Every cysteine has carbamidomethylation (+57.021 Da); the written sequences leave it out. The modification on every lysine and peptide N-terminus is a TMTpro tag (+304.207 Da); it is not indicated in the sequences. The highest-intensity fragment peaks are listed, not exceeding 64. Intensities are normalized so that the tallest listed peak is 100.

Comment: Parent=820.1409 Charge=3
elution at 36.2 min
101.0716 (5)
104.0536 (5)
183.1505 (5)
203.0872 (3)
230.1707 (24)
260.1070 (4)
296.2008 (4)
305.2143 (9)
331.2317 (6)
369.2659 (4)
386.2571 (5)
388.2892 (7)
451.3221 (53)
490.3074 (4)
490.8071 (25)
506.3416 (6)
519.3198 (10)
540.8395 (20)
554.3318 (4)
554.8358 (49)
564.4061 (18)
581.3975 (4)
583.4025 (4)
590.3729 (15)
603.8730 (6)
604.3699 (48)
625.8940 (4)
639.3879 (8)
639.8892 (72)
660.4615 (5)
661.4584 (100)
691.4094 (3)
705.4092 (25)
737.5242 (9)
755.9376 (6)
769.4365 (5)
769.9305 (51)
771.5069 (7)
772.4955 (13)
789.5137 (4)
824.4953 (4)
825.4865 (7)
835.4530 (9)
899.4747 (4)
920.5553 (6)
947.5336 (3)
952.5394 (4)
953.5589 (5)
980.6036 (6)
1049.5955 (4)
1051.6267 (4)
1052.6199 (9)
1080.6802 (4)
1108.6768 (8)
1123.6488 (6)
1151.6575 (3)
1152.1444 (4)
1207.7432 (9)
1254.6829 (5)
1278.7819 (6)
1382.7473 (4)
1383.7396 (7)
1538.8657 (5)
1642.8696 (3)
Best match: KQDGAVAMEMQPLK
Est. probability: 0.99
Modified residues: only the fixed ones
Formula: C89[13C]21H187N21[15N]6O30S2
Precursor mass error: +4.2 ppm
Intensity explained: 73%
Backbone bonds with an ion: 12 of 13
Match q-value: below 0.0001
Species: Mus musculus
Precursor neutral mass: 2457.401 Da
Order not shown by the fragments: Q2-D3
Fragment matches:
101.0716 (5) imm Q
104.0536 (5) imm M
183.1505 (5) ?
203.0872 (3) internal AM
230.1707 (24) ?
260.1070 (4) internal MQ
296.2008 (4) ?
305.2143 (9) intact tag
331.2317 (6) y3++
369.2659 (4) b1++
386.2571 (5) ?
388.2892 (7) ?
451.3221 (53) y1
490.3074 (4) ?
490.8071 (25) b3++
506.3416 (6) ?
519.3198 (10) b4++
540.8395 (20) ?
554.3318 (4) ?
554.8358 (49) b5++
564.4061 (18) y2
581.3975 (4) ?
583.4025 (4) ?
590.3729 (15) ?
603.8730 (6) ?
604.3699 (48) b6++
625.8940 (4) ?
639.3879 (8) ?
639.8892 (72) b7++
660.4615 (5) ?
661.4584 (100) y3
691.4094 (3) ?
705.4092 (25) b8++
737.5242 (9) b1
755.9376 (6) ?
769.4365 (5) ?
769.9305 (51) b9++
771.5069 (7) y4-H2O
772.4955 (13) y4-NH3
789.5137 (4) y4
824.4953 (4) ?
825.4865 (7) ?
835.4530 (9) b10++
899.4747 (4) b11++
920.5553 (6) y5
947.5336 (3) ?
952.5394 (4) ?
953.5589 (5) ?
980.6036 (6) b3
1049.5955 (4) y6
1051.6267 (4) ?
1052.6199 (9) ?
1080.6802 (4) ?
1108.6768 (8) b5
1123.6488 (6) ?
1151.6575 (3) ?
1152.1444 (4) ?
1207.7432 (9) b6
1254.6829 (5) ?
1278.7819 (6) b7
1382.7473 (4) ?
1383.7396 (7) ?
1538.8657 (5) b9
1642.8696 (3) ?

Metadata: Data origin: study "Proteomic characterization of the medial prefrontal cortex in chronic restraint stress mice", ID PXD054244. This one is from Mus musculus. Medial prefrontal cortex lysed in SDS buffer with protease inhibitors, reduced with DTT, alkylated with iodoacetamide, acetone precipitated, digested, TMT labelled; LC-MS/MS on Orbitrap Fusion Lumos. Sample conditions: material: medial prefrontal cortex. The sample was digested using trypsin. What were the spectra measured on? Orbitrap Fusion Lumos.